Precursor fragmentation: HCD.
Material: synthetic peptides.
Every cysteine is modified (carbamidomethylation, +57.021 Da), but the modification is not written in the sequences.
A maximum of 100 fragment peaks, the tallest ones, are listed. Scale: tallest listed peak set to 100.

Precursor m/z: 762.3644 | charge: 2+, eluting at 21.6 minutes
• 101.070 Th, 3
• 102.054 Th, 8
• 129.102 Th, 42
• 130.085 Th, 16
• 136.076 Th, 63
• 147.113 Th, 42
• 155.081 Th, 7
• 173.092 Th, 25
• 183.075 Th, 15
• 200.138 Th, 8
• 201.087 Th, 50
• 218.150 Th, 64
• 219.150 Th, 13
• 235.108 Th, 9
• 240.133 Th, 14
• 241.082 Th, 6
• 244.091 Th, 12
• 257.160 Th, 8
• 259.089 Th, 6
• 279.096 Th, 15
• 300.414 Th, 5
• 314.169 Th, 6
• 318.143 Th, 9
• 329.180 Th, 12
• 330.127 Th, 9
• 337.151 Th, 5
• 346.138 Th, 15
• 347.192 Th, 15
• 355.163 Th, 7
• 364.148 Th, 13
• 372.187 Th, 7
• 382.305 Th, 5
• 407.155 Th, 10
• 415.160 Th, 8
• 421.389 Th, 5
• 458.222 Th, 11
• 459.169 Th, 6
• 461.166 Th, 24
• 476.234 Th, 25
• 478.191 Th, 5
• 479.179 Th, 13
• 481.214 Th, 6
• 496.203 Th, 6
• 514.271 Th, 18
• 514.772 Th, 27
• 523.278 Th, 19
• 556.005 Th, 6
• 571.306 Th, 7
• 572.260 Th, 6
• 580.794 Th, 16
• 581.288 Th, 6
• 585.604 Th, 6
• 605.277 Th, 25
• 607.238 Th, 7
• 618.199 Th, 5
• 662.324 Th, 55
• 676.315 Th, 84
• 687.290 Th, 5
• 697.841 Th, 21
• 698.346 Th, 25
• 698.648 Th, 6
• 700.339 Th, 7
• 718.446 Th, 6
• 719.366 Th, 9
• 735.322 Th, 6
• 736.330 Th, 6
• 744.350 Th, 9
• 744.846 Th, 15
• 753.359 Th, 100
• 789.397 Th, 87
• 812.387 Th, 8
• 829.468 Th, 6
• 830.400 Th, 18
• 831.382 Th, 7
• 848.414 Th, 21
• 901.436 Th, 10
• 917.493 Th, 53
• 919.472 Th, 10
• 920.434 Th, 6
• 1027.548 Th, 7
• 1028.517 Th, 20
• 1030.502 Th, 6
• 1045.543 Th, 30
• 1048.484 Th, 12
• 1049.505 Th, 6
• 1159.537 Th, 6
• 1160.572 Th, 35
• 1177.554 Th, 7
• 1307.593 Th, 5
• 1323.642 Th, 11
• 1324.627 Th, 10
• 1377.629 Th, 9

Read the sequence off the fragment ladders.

Precursor: m/z 762.3644; charge: 2+; neutral mass: 1522.714 Da.

From the C-terminus, the y series, with water plus one proton (19.018) as its origin:
y1 147.113: +128.095 = K
y2 218.150: +71.037 = A
y3 347.192: +129.042 = E
y4 476.234: +129.042 = E
y5 605.277: +129.043 = E
y6 676.315: +71.038 = A
y7 789.397: +113.082 = L/I
y8 917.493: +128.096 = K
y9 1045.543: +128.050 = Q
y10 1160.572: +115.029 = D
y11 1323.642: +163.070 = Y
The last y ion falls 200.08 short of MH+, which corresponds to a gap, perhaps A + E

The b ladder begins at 1.007 (a proton) and is read from the N-terminus:
b2 201.087: +200.080 = a gap, perhaps A + E
b3 364.148: +163.061 = Y
b4 479.179: +115.031 = D
b5 607.238: +128.059 = Q
b6 735.322: +128.084 = K
b7 848.414: +113.092 = L/I
b9 1048.484: +200.070 = a gap, perhaps A + E

Result: {200.080}YDQKLAEEEAK, incomplete where a mass is shown. Leu and Ile weigh the same, so both are written L.

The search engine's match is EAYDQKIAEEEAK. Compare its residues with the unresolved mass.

EA weighs 200.080, for the gap of 200.080.
Whole peptide: calculated 1522.715 Da, measured 1522.714.

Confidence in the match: 0.99
Fragment annotation:
101.070 imm(Q)
102.054 a1
129.102 y1-H2O
130.085 y1-NH3
136.076 imm(Y)
147.113 y1
173.092 a2
183.075 b2-H2O
200.138 y2-H2O
201.087 b2
218.150 y2
235.108 int AY
244.091 int DQ
257.160 int QK
279.096 int YD
314.169 int IAE
329.180 y3-H2O
330.127 int AEE
346.138 b3-H2O
347.192 y3
364.148 b3
372.187 int DQK
407.155 int YDQ
458.222 y4-H2O
459.169 int AEEE
461.166 b4-H2O
476.234 y4
478.191 int AYDQ
479.179 b4
514.271 y9-H2O^2
514.772 y9-NH3^2
523.278 y9^2
580.794 y10^2
605.277 y5
607.238 b5
662.324 y11^2
676.315 y6
697.841 y12^2
698.346 y12^2 iso1
735.322 b6
753.359 p-H2O^2
789.397 y7
830.400 b7-H2O
831.382 b7-NH3
848.414 b7
901.436 b8-H2O
917.493 y8
1027.548 y9-H2O
1028.517 y9-NH3
1045.543 y9
1048.484 b9
1159.537 b10-H2O
1160.572 y10
1323.642 y11
1377.629 b12